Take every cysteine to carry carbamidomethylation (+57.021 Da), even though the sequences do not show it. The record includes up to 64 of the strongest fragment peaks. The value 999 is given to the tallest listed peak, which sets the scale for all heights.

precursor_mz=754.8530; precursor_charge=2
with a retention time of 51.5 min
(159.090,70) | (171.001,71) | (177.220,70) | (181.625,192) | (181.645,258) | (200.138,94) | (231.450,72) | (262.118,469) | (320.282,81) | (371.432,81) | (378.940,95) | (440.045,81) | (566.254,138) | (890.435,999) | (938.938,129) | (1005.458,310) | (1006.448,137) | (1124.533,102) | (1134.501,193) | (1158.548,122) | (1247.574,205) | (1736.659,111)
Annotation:
566.254: y4+
890.435: y7+ +PNI
1005.458: y8+ +D
1134.501: y9+ +E
1247.574: y10+ +L
262.118: b2+ +FN
Peptide: FNLEDPNIDFER - highly likely
PTMs: none
Theoretical neutral mass: 1507.6943 Da
Error: -1.9 ppm
Matched intensity: 57%
Observed mass: 1507.691 Da
Specificity: one end was not made by the enzyme

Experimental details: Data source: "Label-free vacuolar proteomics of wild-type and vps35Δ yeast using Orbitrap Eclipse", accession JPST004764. Sample species: Saccharomyces cerevisiae. Proteins were subjected to digestion with trypsin. Acquired on Orbitrap Eclipse with HCD.